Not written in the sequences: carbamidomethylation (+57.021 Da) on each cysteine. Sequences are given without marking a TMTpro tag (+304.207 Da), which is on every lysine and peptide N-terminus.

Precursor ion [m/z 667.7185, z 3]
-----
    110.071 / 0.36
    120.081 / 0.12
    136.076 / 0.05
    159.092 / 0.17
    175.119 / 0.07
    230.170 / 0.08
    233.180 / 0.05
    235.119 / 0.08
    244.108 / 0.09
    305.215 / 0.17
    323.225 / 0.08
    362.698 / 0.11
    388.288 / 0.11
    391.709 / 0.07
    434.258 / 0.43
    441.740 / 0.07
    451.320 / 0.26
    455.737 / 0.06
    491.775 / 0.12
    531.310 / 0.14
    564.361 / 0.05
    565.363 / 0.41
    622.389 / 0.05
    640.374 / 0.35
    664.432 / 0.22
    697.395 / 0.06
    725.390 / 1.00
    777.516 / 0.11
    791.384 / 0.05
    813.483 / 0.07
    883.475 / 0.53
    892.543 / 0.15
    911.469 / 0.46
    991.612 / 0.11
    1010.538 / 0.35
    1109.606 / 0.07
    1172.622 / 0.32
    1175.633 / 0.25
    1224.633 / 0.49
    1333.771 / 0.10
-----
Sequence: EPHGWVVDLVNK (99%)
Elemental formula: C80[13C]14H147N19[15N]4O24
Precursor error: -0.2 ppm
Measured neutral mass: 2000.134 Da
Residues whose order the peaks leave open: none
Fragment ions: 451.320: y1 +K, 565.363: y2 +N, 664.432: y3 +V, 777.516: y4 +L, 892.543: y5 +D, 991.612: y6 +V, 1333.771: y9 +GWV, 434.258: b1 +E, 531.310: b2 +P, 725.390: b4 +HG, 911.469: b5 +W, 1010.538: b6 +V, 1109.606: b7 +V, 1224.633: b8 +D, 640.374: a3, 697.395: a4, 883.475: a5, 235.119: internal PH, 244.108: internal GW, 110.071: imm. H, 159.092: imm. W, 305.215: cleaved tag

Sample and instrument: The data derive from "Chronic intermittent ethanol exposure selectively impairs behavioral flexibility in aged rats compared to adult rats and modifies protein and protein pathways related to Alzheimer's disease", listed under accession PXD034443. The sample material stems from Rattus norvegicus. Conditions of this sample: material: hippocampus; time: aged (70 weeks old at start); tmt mix: ethanol gavage and water gavage rats; fraction: 7. Enzyme used for proteolysis: trypsin. The peptides were measured on Q Exactive HF.